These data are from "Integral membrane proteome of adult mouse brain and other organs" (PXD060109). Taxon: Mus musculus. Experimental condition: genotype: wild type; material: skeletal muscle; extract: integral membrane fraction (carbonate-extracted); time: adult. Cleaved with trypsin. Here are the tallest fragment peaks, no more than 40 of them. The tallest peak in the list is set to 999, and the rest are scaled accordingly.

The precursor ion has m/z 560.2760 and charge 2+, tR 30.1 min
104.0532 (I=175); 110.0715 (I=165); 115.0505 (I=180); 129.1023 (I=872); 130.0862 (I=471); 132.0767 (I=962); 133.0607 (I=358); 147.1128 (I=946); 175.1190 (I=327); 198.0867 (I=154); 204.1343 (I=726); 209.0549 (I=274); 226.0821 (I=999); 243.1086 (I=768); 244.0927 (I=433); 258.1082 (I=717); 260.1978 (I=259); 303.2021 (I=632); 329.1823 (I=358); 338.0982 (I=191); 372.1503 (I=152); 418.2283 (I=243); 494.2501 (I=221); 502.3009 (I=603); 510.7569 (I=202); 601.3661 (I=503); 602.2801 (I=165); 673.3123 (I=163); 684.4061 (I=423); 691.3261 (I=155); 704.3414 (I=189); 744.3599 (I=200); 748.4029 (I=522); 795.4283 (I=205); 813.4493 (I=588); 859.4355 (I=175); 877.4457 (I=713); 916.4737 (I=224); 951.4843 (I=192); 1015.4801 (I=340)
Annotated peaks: 104.05 M immonium | 129.10 y1-H2O | 130.09 y1-NH3 | 147.11 y1 | 226.08 b2-NH3 | 243.11 b2 | 258.11 QE internal | 260.20 y2 | 372.15 b3 | 494.25 y8-H2O²⁺ | 502.30 y4 | 601.37 y5 | 684.41 y6-CH4SO | 748.40 y6 | 813.45 y7-CH4SO | 859.44 y7-H2O | 877.45 y7
Suggested sequence: NQEM(ox)VNQIK, confident, 99%
Elemental formula: C45H78N14O17S; Bond coverage: 6 of 8; Protein's organism: Mus musculus